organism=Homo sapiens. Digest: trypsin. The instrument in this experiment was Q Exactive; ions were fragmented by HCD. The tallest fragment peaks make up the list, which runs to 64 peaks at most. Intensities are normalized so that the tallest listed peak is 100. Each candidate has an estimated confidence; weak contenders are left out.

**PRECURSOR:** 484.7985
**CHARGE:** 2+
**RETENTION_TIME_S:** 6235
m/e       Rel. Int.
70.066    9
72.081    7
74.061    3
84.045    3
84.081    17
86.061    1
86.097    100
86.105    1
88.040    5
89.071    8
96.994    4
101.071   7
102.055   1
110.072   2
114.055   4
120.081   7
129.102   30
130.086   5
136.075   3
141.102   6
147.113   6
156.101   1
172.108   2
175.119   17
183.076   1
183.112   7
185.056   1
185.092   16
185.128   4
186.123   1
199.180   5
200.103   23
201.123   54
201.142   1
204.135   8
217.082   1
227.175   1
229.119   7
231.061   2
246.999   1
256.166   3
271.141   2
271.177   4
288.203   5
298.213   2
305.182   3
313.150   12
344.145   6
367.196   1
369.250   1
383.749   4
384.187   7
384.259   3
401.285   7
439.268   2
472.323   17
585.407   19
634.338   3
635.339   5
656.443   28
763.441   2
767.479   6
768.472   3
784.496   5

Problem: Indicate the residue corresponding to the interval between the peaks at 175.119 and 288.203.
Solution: Observed 113.084, residue mass 113.084, matched to leucine or isoleucine (L/I).

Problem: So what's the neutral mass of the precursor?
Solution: The m/z less the proton mass (1.00728), all multiplied by 2, is 967.582 Da.

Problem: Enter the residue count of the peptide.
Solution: 9 residues long.

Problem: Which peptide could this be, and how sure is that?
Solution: (+42.01)-AAQALALLR - very strong

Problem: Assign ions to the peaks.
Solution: 84.045 [Imm-Q-17]; 86.061 [a1]; 86.097 [Imm-L/I]; 101.071 [Imm-Q]; 114.055 [b1]; 172.108 [AQ-28 internal]; 175.119 [y1]; 185.092 [b2]; 185.128 [AL internal]; 199.180 [LL-28 internal]; 200.103 [AQ internal]; 227.175 [LL internal]; 256.166 [ALA internal]; 271.141 [AQA internal]; 271.177 [y2-17]; 288.203 [y2]; 298.213 [LAL internal]; 313.150 [b3]; 369.250 [ALAL internal]; 384.187 [b4]; 384.259 [y3-17]; 401.285 [y3]; 472.323 [y4]; 585.407 [y5]; 656.443 [y6]; 767.479 [y7-17]; 784.496 [y7]

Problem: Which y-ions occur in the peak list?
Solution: y1, y2, y3, y4, y5, y6 and y7.

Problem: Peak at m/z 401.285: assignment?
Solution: The peak at m/z 401.285 comes from y3, that is, the last 3 residues (LLR), charge 1+.

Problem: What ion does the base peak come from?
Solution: m/z 86.097 represents Imm-L/I, namely the immonium ion of leucine or isoleucine.

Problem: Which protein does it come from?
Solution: 26S proteasome non-ATPase regulatory subunit 5 (PSMD5, Q16401), residues 2 to 10.